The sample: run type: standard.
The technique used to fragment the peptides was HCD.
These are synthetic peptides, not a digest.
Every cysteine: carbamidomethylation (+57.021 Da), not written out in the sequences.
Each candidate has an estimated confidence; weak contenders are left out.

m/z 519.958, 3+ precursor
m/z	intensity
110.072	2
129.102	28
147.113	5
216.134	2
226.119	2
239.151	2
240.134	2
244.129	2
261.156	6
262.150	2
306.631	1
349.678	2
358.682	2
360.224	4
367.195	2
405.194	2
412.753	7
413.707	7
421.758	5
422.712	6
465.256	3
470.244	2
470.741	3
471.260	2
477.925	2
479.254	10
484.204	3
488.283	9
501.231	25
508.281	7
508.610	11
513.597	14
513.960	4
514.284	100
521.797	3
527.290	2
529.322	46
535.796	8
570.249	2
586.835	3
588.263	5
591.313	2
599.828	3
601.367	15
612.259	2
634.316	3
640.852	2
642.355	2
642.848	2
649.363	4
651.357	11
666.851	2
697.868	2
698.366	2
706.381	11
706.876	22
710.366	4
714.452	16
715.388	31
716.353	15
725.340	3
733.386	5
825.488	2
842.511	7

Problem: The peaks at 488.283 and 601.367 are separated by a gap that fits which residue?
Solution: With a residue mass of 113.084, leucine or isoleucine (L/I) matches the gap of 113.084.

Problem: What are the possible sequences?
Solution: KQEDSKQLLQVNK (very high, 99%)

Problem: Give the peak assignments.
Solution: {"129.102": "y1-H2O", "147.113": "y1", "216.134": "internal SK", "239.151": "b2-H2O", "240.134": "b2-NH3", "244.129": "y2-NH3", "261.156": "y2", "349.678": "b6-H2O++", "358.682": "b6++", "360.224": "y3", "413.707": "b7-H2O++", "421.758": "y7++", "422.712": "b7++", "470.244": "b8-H2O++", "470.741": "b8-NH3++", "471.260": "y4-NH3", "479.254": "b8++", "484.204": "b4-NH3", "488.283": "y4", "501.231": "b4", "513.960": "parent-H2O+++", "514.284": "parent-NH3+++", "529.322": "y9++", "535.796": "b9++", "570.249": "b5-H2O", "586.835": "y10++", "588.263": "b5", "591.313": "b10-NH3++", "599.828": "b10++", "601.367": "y5", "640.852": "b11-NH3++", "642.355": "y11-H2O++", "642.848": "y11-NH3++", "649.363": "b11++", "651.357": "y11++", "697.868": "b12-NH3++", "698.366": "b12-NH3++ iso1", "706.381": "b12++", "706.876": "y12-NH3++", "714.452": "y6", "715.388": "y12++", "716.353": "b6", "825.488": "y7-NH3", "842.511": "y7"}